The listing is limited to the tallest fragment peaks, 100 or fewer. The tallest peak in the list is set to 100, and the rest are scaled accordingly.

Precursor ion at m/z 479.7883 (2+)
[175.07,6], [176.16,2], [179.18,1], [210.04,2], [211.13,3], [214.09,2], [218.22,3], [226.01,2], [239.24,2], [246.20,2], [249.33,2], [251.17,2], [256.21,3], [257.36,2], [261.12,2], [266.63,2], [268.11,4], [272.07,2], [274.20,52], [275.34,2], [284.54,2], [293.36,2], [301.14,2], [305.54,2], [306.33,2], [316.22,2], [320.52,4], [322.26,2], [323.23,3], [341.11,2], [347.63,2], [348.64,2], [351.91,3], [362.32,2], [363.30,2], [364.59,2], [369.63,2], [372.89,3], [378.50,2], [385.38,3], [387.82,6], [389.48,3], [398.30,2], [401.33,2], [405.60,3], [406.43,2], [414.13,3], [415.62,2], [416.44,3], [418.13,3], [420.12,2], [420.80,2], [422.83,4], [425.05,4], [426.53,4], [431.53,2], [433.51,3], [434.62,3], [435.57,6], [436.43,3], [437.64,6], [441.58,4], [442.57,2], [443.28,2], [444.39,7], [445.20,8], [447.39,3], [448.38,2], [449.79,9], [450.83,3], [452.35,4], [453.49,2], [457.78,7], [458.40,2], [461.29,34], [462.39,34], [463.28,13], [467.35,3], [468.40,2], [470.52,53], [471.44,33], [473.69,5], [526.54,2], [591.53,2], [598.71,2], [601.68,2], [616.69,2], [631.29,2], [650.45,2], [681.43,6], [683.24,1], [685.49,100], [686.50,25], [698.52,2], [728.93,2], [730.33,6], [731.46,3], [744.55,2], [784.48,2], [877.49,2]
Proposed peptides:
- QK[Oxidation]LSVP[Oxidation]VR: 35%
Precursor neutral mass: 957.562 Da
Labelled peaks:
- 175.07: y1
- 274.20: y2
- 445.20: a4
- 470.52: parent-H2O²⁺
- 685.49: b6

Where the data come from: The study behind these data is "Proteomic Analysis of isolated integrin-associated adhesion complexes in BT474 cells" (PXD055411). Organism(s): Homo sapiens. Recorded for this sample: strain: BT474; material: isolated integrin-associated adhesion complexes. Instrument | LTQ FT. Fragment m/z values are accurate only to about 0.5.